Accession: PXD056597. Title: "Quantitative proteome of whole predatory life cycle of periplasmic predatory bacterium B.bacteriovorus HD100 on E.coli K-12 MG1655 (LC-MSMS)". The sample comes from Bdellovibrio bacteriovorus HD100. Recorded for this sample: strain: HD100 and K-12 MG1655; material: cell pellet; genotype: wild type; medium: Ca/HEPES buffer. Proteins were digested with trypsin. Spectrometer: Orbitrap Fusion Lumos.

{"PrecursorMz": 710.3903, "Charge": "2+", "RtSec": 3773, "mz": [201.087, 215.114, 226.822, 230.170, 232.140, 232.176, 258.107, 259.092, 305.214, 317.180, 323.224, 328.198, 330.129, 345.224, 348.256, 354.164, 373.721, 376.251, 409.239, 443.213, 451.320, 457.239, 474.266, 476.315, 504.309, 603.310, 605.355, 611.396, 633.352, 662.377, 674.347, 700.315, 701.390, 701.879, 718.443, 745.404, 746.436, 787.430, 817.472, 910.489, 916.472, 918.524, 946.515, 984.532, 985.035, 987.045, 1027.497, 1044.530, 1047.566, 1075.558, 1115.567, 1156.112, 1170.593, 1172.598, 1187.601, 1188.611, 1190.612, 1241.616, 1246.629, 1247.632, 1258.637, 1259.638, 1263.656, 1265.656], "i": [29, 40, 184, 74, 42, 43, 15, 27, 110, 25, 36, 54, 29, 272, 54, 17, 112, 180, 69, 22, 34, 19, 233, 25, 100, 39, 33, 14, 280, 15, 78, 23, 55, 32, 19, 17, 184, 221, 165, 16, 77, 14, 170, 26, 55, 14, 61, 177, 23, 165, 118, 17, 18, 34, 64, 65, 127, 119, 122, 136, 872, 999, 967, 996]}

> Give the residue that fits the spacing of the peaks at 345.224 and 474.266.
A residue mass of 129.043, that of glutamate (E), matches the observed gap of 129.042.

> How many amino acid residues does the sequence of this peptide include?
The peptide is 10 residues long.

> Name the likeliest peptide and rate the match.
[TMTpro]-AQELAEELGR, firm

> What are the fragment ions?
232.140 y2 +GR
345.224 y3 +L
474.266 y4 +E
603.310 y5 +E
674.347 y6 +A
787.430 y7 +L
916.472 y8 +E
1044.530 y9 +Q
376.251 b1 +[TMTpro]-A
504.309 b2 +Q
633.352 b3 +E
746.436 b4 +L
817.472 b5 +A
946.515 b6 +E
1075.558 b7 +E
215.114 y2-NH3
328.198 y3-NH3
457.239 y4-NH3
1027.497 y9-NH3
348.256 a1
476.315 a2
605.355 a3
718.443 a4
918.524 a6
1047.566 a7
701.390 precursor-H2O²⁺
701.879 precursor-NH3²⁺
330.129 internal AEE
443.213 internal ELAE
305.214 whole tag

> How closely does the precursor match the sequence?
The deviation from the calculated m/z of 710.3918 is -2.1 ppm.

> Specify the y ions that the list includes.
y2, y3, y4, y5, y6, y7, y8 and y9.